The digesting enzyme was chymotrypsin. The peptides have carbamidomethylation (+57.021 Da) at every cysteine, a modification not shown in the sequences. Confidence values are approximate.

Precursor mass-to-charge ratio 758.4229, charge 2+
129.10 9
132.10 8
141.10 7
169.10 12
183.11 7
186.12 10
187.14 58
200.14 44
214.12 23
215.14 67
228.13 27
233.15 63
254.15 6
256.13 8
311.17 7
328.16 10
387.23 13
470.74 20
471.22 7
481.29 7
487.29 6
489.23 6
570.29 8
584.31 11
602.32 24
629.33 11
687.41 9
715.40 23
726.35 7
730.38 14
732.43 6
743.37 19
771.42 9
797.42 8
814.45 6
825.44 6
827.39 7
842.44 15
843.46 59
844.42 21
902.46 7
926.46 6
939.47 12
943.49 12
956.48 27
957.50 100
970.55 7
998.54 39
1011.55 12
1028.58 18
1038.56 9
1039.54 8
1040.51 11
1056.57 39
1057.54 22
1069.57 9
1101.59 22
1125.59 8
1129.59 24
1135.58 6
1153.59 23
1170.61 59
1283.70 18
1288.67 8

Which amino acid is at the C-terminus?
L/I, that is, leucine or isoleucine.

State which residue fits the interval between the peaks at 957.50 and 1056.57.
The difference is 99.07, which corresponds to valine (V), residue mass 99.07.

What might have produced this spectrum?
ITGSKDLQNVNITL
Estimated probability: 99%
Other candidates: -

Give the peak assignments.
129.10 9 ?
132.10 8 y1
141.10 7 ?
169.10 12 ?
183.11 7 ?
186.12 10 NV-CO internal
187.14 58 a2
200.14 44 NI-CO internal
214.12 23 NV internal
215.14 67 b2
228.13 27 NI internal
233.15 63 y2
254.15 6 b3-H2O
256.13 8 ?
311.17 7 ?
328.16 10 NVN internal
387.23 13 ?
470.74 20 b9-NH3(2+)
471.22 7 DLQN internal
481.29 7 ?
487.29 6 b5
489.23 6 ?
570.29 8 ?
584.31 11 b6-H2O
602.32 24 b6
629.33 11 ?
687.41 9 a7
715.40 23 b7
726.35 7 ?
730.38 14 ?
732.43 6 ?
743.37 19 ?
771.42 9 ?
797.42 8 ?
814.45 6 ?
825.44 6 ?
827.39 7 ?
842.44 15 ?
843.46 59 b8
844.42 21 ?
902.46 7 ?
926.46 6 ?
939.47 12 ?
943.49 12 ?
956.48 27 ?
957.50 100 b9
970.55 7 ?
998.54 39 ?
1011.55 12 y9-H2O
1028.58 18 a10
1038.56 9 b10-H2O
1039.54 8 b10-NH3
1040.51 11 ?
1056.57 39 b10
1057.54 22 ?
1069.57 9 ?
1101.59 22 ?
1125.59 8 ?
1129.59 24 ?
1135.58 6 ?
1153.59 23 b11-NH3
1170.61 59 b11
1283.70 18 b12
1288.67 8 ?